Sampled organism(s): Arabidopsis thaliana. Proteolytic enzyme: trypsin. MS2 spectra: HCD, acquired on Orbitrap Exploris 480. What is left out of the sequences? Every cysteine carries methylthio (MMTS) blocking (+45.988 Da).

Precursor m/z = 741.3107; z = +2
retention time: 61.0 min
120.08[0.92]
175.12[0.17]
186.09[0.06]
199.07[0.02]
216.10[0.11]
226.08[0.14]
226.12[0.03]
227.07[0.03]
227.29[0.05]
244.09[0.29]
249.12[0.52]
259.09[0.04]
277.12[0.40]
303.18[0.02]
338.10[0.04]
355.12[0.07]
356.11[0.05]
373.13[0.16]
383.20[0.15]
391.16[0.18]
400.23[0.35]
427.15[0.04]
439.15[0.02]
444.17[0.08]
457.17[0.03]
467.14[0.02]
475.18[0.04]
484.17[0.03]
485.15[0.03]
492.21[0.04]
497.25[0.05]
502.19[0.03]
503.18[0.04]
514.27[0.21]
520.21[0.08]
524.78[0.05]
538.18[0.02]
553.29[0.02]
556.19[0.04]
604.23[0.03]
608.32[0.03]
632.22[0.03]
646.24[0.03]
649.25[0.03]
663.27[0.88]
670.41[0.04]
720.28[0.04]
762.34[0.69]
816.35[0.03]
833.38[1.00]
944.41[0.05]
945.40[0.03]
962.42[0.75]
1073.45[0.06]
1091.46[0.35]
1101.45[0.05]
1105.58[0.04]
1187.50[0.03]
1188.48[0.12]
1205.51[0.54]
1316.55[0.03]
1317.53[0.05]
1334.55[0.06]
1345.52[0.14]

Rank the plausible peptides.
FENEEAVCNPQR (confidence 99%)

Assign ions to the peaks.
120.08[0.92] immonium F
175.12[0.17] y1
186.09[0.06] ?
199.07[0.02] ?
216.10[0.11] internal EN-CO
226.08[0.14] internal EN-H2O
226.12[0.03] internal PQ
227.07[0.03] ?
227.29[0.05] ?
244.09[0.29] internal EN
249.12[0.52] a2
259.09[0.04] internal EE
277.12[0.40] b2
303.18[0.02] y2
338.10[0.04] ?
355.12[0.07] internal ENE-H2O
356.11[0.05] ?
373.13[0.16] internal ENE
383.20[0.15] y3-NH3
391.16[0.18] b3
400.23[0.35] y3
427.15[0.04] ?
439.15[0.02] ?
444.17[0.08] internal NEEA
457.17[0.03] ?
467.14[0.02] ?
475.18[0.04] ?
484.17[0.03] ?
485.15[0.03] ?
492.21[0.04] a4
497.25[0.05] y4-NH3
502.19[0.03] ?
503.18[0.04] b4-NH3
514.27[0.21] y4
520.21[0.08] b4
524.78[0.05] ?
538.18[0.02] ?
553.29[0.02] ?
556.19[0.04] ?
604.23[0.03] ?
608.32[0.03] ?
632.22[0.03] b5-NH3
646.24[0.03] y5-NH3
649.25[0.03] b5
663.27[0.88] y5
670.41[0.04] ?
720.28[0.04] b6
762.34[0.69] y6
816.35[0.03] y7-NH3
833.38[1.00] y7
944.41[0.05] y8-H2O
945.40[0.03] y8-NH3
962.42[0.75] y8
1073.45[0.06] y9-H2O
1091.46[0.35] y9
1101.45[0.05] ?
1105.58[0.04] ?
1187.50[0.03] y10-H2O
1188.48[0.12] y10-NH3
1205.51[0.54] y10
1316.55[0.03] y11-H2O
1317.53[0.05] y11-NH3
1334.55[0.06] y11
1345.52[0.14] ?

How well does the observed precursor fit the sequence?
The theoretical value, m/z 741.3110, yields a relative error of -0.4 ppm.

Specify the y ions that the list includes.
y1, y2, y3, y4, y5, y6, y7, y8, y9, y10 and y11.